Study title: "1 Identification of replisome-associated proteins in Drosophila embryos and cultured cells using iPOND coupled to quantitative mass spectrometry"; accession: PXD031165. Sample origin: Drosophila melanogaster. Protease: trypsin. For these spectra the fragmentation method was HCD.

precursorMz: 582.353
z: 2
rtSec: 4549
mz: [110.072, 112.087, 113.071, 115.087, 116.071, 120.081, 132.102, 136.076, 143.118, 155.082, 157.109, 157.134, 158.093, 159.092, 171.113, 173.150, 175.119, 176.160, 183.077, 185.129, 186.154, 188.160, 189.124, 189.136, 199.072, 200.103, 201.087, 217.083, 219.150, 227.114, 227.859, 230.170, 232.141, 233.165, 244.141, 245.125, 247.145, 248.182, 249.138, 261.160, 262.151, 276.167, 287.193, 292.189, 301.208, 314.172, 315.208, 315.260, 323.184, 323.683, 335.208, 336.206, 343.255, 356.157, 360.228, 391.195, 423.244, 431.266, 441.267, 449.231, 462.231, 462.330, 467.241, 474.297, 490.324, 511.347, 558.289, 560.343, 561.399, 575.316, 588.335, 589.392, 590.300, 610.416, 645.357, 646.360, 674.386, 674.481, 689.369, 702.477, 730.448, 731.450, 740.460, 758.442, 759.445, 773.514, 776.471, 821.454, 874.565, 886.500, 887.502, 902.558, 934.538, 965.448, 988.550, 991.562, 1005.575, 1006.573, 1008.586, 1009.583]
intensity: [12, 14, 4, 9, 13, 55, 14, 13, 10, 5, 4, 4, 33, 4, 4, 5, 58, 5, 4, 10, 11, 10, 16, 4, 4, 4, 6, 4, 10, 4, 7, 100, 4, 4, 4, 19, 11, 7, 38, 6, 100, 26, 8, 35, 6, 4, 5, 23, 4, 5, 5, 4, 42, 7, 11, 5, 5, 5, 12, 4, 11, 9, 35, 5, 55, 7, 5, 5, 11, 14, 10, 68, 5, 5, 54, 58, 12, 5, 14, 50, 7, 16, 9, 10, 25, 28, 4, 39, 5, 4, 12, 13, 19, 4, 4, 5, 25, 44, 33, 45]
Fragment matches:
175.119: y1 +R
262.151: y2 +S
391.195: y3 +E
462.231: y4 +A
575.316: y5 +L
674.386: y6 +V
821.454: y7 +F
343.255: b1 +(tmt)-L
490.324: b2 +F
589.392: b3 +V
702.477: b4 +L
773.514: b5 +A
902.558: b6 +E
157.109: y1-H2O
158.093: y1-NH3
244.141: y2-H2O
245.125: y2-NH3
558.289: y5-NH3
315.260: a1
462.330: a2
561.399: a3
674.481: a4
874.565: a6
314.172: LAE internal
360.228: FVL internal
431.266: FVLA internal
112.087: imm. R-NH3
120.081: imm. F
230.170: intact tag
Peptide candidates:
  (tmt)-LFVLAESR | 99%
Formula: C51[13C]4H91N12[15N]O14
Bond coverage: 7 of 7
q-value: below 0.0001
Source protein: Isoleucine--tRNA ligase, cytoplasmic (IleRS, Q8MSW0)
Location: 263-270
Protein's organism: Drosophila melanogaster
Precursor neutral mass: 1162.691 Da
Residues whose order the peaks leave open: none